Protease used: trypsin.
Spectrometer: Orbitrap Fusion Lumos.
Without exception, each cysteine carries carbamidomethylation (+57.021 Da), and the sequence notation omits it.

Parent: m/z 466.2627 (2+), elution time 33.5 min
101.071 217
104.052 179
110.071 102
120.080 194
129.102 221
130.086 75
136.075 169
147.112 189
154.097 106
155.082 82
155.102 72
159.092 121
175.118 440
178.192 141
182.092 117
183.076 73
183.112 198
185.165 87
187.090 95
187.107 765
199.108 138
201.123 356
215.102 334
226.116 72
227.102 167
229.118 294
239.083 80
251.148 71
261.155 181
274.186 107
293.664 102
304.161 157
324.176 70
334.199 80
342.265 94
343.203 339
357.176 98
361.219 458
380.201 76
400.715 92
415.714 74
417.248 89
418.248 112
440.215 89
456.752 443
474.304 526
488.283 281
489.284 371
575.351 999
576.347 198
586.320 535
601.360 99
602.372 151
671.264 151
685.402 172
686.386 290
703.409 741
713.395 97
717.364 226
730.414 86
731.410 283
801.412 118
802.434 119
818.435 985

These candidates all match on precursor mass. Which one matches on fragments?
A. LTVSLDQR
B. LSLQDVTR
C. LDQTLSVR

Best fit: C
Looking at matched b and y ions, we get 2 for A, 4 for B and 9 for C.

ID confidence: 99%
Fragment assignments: imm. Q (101.071) | y1 (175.118) | int. SV (187.107) | a2 (201.123) | b2 (229.118) | y2 (274.186) | b3 (357.176) | y3 (361.219) | y7-18^2+ (400.715) | b4-18 (440.215) | y4 (474.304) | y5 (575.351) | y6-18 (685.402) | y6-17 (686.386) | y6 (703.409) | y7-17 (801.412) | y7 (818.435)